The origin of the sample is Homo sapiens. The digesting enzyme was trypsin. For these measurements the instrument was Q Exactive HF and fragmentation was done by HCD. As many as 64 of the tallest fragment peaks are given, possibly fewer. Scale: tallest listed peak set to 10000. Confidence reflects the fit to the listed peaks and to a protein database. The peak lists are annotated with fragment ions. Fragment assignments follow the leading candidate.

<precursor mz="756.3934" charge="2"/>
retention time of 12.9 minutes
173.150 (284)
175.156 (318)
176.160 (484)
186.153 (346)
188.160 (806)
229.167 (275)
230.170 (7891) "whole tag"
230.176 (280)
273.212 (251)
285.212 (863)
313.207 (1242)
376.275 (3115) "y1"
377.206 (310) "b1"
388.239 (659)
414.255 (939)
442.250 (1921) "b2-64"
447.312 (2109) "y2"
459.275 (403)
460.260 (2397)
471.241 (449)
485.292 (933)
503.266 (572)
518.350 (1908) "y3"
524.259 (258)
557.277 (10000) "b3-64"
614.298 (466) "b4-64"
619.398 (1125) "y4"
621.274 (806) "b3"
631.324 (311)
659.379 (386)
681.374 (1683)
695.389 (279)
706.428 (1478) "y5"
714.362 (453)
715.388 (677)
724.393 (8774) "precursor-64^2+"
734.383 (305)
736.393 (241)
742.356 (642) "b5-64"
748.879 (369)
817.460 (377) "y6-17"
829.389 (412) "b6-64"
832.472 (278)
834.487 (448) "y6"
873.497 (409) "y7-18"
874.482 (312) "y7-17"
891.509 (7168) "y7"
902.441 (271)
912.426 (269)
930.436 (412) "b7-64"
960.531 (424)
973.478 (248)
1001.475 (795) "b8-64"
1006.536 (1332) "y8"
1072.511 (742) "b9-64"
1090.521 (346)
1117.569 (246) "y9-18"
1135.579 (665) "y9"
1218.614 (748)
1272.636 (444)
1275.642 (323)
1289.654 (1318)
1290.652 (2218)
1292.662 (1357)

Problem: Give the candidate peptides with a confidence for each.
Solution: [TMT6plex]-M[Oxidation]EN[Deamidated]GQSTAAK[TMT6plex]
P(correct): 99%
Other contenders: nothing close

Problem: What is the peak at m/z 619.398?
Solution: Peak at m/z 619.398, assigned y4: the last 4 residues (TAAK), charge 1+.

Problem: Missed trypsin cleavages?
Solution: No.